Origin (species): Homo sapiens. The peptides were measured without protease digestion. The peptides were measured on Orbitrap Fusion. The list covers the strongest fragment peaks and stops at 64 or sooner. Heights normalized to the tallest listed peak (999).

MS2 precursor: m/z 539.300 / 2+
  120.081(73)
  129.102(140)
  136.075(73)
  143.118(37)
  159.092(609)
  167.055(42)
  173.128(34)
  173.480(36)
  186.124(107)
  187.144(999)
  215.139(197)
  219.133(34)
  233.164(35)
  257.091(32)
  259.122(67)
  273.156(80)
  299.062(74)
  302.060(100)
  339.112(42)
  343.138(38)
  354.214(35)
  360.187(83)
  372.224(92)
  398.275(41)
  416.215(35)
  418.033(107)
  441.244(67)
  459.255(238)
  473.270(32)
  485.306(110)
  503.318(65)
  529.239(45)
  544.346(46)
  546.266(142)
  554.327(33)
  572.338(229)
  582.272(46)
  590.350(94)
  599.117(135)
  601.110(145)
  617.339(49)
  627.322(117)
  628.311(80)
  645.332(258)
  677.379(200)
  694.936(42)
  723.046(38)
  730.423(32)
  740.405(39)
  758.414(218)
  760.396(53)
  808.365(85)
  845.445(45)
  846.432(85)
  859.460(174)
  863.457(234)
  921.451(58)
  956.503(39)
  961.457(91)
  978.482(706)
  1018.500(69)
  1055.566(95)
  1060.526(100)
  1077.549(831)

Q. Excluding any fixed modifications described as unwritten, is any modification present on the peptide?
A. No, nothing to report.

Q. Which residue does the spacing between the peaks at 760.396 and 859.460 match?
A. The interval measures 99.064 and matches valine (V), residue mass 99.068.

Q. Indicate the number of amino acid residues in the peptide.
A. Residues: 10.

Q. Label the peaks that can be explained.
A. 219.133: y2 +LS, 503.318: y5 +GKV, 590.350: y6 +S, 677.379: y7 +S, 863.457: y8 +W, 215.139: b2 +TL, 760.396: b7, 859.460: b8 +V, 485.306: y5-H2O, 572.338: y6-H2O, 845.445: y8-H2O, 846.432: y8-NH3, 187.144: a2, 273.156: SGK internal, 360.187: SSGK internal, 372.224: SGKV internal, 398.275: GKVL internal, 159.092: immonium W

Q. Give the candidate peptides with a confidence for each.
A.
#1 TLWSSGKVLS (near certain, 99%)

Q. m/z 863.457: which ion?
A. m/z 863.457, ion y8, the last 8 residues (WSSGKVLS), charge 1+.

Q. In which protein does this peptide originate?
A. Osteocrin (OSTN, P61366), residues 18 to 27.